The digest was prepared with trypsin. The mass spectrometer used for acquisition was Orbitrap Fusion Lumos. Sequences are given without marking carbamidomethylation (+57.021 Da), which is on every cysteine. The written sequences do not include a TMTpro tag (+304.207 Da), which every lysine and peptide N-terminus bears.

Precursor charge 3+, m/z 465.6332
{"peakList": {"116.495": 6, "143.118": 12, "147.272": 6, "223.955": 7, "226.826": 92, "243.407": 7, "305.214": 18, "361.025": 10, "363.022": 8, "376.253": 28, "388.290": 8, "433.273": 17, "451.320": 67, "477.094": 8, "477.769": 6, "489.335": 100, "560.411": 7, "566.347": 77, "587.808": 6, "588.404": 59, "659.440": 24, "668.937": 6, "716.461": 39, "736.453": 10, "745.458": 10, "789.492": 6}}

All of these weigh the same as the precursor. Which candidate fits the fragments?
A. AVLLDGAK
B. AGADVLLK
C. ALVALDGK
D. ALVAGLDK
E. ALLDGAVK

D, ALVAGLDK.

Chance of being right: 0.99
Peak labels:
m/z 305.21: intact tag
m/z 376.25: b1+
m/z 451.32: y1+
m/z 489.34: b2+
m/z 560.41: a3+
m/z 566.35: y2+
m/z 588.40: b3+
m/z 659.44: b4+
m/z 716.46: b5+
m/z 736.45: y4+